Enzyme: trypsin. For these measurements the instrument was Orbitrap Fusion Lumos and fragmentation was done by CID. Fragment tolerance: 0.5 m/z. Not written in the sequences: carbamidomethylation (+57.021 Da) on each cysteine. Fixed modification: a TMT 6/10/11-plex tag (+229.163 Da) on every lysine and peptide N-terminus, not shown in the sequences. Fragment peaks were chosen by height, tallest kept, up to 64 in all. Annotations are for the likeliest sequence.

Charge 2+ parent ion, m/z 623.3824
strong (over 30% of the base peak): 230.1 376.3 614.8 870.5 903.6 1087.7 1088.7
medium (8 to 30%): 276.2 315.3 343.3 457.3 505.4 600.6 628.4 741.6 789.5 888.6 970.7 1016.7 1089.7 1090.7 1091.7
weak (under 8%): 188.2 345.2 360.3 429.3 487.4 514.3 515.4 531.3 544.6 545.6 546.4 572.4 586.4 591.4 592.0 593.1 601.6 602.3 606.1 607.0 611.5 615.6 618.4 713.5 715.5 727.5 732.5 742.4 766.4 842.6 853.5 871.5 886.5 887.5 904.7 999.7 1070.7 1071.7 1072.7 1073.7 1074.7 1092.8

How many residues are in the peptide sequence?
A total of 7 residues.

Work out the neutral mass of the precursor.
1244.750 Da; that is (m/z − 1.00728) times 2.

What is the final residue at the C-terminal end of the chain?
Lysine [K].

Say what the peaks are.
376.3 y1 +K, 505.4 y2 +E, 618.4 y3 +L, 732.5 y4 +N, 789.5 y5 +G, 903.6 y6 +N, 343.3 b1 +L, 457.3 b2 +N, 514.3 b3 +G, 628.4 b4 +N, 741.6 b5 +L, 870.5 b6 +E, 715.5 y4-NH3, 886.5 y6-NH3, 611.5 b4-NH3, 853.5 b6-NH3, 315.3 a1, 429.3 a2, 713.5 a5, 842.6 a6, 614.8 parent-H2O^2, 515.4 b3 M+1, 742.4 b5 M+1, 871.5 b6 M+1, 887.5 y6-NH3 M+1, 904.7 y6 M+1

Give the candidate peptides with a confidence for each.
LNGNLEK, near certain

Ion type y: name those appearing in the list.
y1, y2, y3, y4, y5 and y6.

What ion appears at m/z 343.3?
The peak at m/z 343.3 comes from b1, that is, the first residue (L), charge 1+.

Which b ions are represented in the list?
b1, b2, b3, b4, b5 and b6.

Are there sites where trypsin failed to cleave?
No site was missed.